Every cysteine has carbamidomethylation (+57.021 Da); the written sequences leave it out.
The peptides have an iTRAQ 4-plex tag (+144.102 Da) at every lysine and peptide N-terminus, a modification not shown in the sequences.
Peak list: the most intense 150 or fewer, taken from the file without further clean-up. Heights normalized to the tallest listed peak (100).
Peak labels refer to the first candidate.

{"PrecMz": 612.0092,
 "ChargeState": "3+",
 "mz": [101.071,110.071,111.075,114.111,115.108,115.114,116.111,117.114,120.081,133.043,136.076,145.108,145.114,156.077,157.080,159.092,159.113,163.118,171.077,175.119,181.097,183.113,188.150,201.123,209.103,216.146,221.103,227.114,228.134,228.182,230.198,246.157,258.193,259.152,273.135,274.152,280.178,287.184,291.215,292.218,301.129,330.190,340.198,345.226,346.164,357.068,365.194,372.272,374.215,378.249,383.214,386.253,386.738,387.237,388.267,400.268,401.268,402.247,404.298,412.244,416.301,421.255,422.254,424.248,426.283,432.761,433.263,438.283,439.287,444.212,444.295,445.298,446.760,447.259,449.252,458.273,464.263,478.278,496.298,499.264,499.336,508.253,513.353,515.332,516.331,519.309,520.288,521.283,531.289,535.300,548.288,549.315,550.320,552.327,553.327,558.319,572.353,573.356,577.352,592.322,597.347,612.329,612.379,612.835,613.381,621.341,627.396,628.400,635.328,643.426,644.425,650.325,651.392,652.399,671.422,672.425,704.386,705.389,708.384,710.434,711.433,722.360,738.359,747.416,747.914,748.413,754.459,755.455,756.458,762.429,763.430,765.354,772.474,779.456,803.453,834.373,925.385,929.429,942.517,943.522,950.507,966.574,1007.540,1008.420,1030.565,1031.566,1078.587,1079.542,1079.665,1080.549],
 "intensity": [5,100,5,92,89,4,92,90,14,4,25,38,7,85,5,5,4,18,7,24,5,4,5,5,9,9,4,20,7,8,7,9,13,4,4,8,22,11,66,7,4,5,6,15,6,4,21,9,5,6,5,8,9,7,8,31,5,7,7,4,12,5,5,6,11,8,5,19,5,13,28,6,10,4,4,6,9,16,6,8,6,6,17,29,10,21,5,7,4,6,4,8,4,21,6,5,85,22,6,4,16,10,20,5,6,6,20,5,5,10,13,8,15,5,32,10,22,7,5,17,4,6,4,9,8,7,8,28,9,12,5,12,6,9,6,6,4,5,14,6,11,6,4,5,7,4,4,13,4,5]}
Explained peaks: 101.071: immonium Q, 110.071: immonium H, 111.075: immonium H iso1, 114.111: reporter ion, 115.108: reporter ion, 115.114: reporter ion, 116.111: reporter ion, 117.114: reporter ion, 120.081: immonium F, 136.076: immonium Y, 145.108: intact tag, 188.150: a1, 216.146: b1, 287.184: b2, 291.215: y1, 292.218: y1 iso1, 372.272: a3, 400.268: b3, 401.268: b3 iso1, 421.255: y2-NH3, 438.283: y2, 439.287: y2 iso1, 446.760: b7^2+, 447.259: b7^2+ iso1, 513.353: b4, 535.300: y3-NH3, 552.327: y3, 553.327: y3 iso1, 592.322: b9^2+, 627.396: b5, 628.400: b5 iso1, 651.392: y4, 652.399: y4 iso1, 755.455: b6, 756.458: b6 iso1, 762.429: y5-NH3, 763.430: y5-NH3 iso1, 779.456: y5, 942.517: y6, 943.522: y6 iso1
Rank 1: AALLNQHYQVNFK
Est. probability: 0.99
Modifications: only the fixed ones; Formula: C79[13C]6H132N22[15N]2O21; Calculated mass: 1833.0141 Da; Precursor mass error: -4.5 ppm; Matched intensity: 45%; Cleavages seen: 12 of 12; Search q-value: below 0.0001; From protein: Bifunctional glutamate/proline--tRNA ligase (Eprs1, Q8CGC7); Position in protein: 217-229; Taxon: Mus musculus

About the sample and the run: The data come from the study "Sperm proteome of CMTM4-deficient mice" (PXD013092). In terms of species, the sample is from Mus musculus. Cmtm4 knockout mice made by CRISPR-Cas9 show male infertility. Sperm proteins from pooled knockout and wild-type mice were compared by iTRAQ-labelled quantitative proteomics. Experimental condition: material: sperm; itraq mix: Cmtm4 knockout and wild type. Peptides were produced with trypsin as the protease. Instrument used: Q Exactive.